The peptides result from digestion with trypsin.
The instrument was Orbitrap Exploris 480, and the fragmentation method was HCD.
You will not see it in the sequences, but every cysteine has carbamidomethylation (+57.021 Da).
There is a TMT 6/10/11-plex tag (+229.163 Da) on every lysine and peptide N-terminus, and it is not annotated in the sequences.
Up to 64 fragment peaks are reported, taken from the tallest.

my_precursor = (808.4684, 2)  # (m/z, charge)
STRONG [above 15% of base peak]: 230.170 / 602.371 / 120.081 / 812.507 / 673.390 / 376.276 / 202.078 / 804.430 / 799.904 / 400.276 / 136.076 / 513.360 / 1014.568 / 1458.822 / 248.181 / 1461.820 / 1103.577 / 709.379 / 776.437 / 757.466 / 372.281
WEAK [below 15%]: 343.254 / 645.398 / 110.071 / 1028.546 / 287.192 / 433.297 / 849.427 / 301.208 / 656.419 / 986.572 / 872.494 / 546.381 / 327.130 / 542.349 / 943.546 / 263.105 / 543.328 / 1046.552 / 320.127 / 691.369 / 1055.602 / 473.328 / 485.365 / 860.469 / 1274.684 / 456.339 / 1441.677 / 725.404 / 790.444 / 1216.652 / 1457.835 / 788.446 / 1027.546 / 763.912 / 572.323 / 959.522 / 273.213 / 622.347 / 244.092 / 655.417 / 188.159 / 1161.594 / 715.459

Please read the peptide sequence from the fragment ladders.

From precursor m/z 808.4684 and charge 2+, the neutral mass comes to 1614.922 Da.

y series, C-terminal residue first, counted from water plus a proton (19.018):
y1 376.276: +357.258 = K(+229.16)
y3 602.371: +226.095 = maybe E + P; order not shown
y4 715.459: +113.088 = L/I
y5 812.507: +97.048 = P
y6 943.546: +131.039 = M
y7 1103.577: +160.031 = C(+57.02)
y8 1216.652: +113.075 = L/I
Remainder from the last y ion to MH+: 399.28 = maybe A + V, or G + L/I, after taking off the terminal +229.16; order not shown

We read the b series from the N-terminus, starting from a proton (1.007):
b1 287.192: +286.185 = G with the terminal +229.16
b2 400.276: +113.084 = L/I
b3 513.360: +113.084 = L/I
b4 673.390: +160.030 = C(+57.02)
b5 804.430: +131.040 = M
b7 1014.568: +210.138 = maybe L/I + P; order not shown
Step from the final b ion to the whole peptide (MH+ - H2O): 583.35 = residues left unassigned

Putting the steps together: GLLCMPL[226.095 Da]K. This is not a full sequence. Read L as L or I.

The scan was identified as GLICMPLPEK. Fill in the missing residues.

226.095 Da is PE, whose residues add up to 226.095.
The peptide's calculated mass is 1614.924 Da.

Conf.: 99%
What each peak is:
m/z 376.276: y1
m/z 602.371: y3
m/z 715.459: y4
m/z 812.507: y5
m/z 943.546: y6
m/z 1103.577: y7
m/z 1216.652: y8
m/z 287.192: b1
m/z 400.276: b2
m/z 513.360: b3
m/z 673.390: b4
m/z 804.430: b5
m/z 1014.568: b7
m/z 372.281: a2
m/z 485.365: a3
m/z 645.398: a4
m/z 776.437: a5
m/z 986.572: a7
m/z 230.170: whole tag